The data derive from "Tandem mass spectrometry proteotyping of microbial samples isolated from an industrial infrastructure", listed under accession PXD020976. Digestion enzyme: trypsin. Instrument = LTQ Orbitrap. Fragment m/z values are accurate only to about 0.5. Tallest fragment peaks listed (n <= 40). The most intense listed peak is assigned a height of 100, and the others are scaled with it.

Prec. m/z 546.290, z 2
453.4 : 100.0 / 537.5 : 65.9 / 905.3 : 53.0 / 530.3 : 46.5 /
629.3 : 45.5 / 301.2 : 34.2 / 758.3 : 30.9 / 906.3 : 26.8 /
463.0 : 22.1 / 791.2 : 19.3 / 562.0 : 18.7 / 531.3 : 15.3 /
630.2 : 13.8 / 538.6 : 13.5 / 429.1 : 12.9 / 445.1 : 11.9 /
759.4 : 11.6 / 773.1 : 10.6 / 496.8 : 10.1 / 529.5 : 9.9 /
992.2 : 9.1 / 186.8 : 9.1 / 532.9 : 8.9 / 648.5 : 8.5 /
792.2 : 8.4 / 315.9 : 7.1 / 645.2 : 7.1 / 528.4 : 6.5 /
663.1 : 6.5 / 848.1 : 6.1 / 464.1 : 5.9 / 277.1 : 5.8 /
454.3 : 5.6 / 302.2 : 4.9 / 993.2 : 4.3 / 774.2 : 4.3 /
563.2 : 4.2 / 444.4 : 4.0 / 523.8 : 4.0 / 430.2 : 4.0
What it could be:
* VSFEVTQGPK, 99%
Mods: none | Chemical formula: C49H78N12O16 | Cleavages seen: 8 of 9 | Measured neutral mass: 1090.565 Da
Matched peaks: 186.8 [b2] | 301.2 [y3] | 315.9 [b3-18] | 429.1 [y4] | 430.2 [y4 isotope] | 445.1 [b4-18] | 453.4 [y8(2+)] | 463.0 [b4] | 464.1 [b4 isotope] | 496.8 [y9(2+)] | 530.3 [y5] | 531.3 [y5 isotope] | 537.5 [prec-18(2+)] | 562.0 [b5] | 563.2 [b5 isotope] | 629.3 [y6] | 630.2 [y6 isotope] | 645.2 [b6-18] | 663.1 [b6] | 758.3 [y7] | 759.4 [y7 isotope] | 773.1 [b7-18] | 791.2 [b7] | 792.2 [b7 isotope] | 848.1 [b8] | 905.3 [y8] | 906.3 [y8 isotope] | 992.2 [y9] | 993.2 [y9 isotope]